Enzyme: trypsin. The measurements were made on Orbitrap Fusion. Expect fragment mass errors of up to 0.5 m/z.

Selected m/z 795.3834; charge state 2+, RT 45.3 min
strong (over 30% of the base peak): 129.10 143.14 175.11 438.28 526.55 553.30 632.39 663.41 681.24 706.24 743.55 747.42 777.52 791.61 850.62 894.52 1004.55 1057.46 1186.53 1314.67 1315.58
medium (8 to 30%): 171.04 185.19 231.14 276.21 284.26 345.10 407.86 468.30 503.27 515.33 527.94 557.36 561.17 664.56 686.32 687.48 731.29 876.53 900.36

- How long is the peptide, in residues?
  13 residues long.

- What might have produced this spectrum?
  1) KFGAEYFDEQTVR [confident, 99%]

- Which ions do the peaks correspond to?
  1314.67 is y11+, 1186.53 is y9+, 175.11 is y1+, 894.52 is y7+, 747.42 is y6+, 632.39 is y5+, 1315.58 is y11+ isotope, 1057.46 is y8+, 876.53 is y7-H2O+, 731.29 is y12++, 515.33 is b5-H2O+, 276.21 is b2+, 503.27 is y4+

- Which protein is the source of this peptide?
  Acyl-CoA dehydrogenase (MSMEG_6585, A0R6K9), residues 55 to 67.

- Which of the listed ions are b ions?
  b2.

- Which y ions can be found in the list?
  y1, y4, y5, y6, y7, y8, y9, y11 and y12.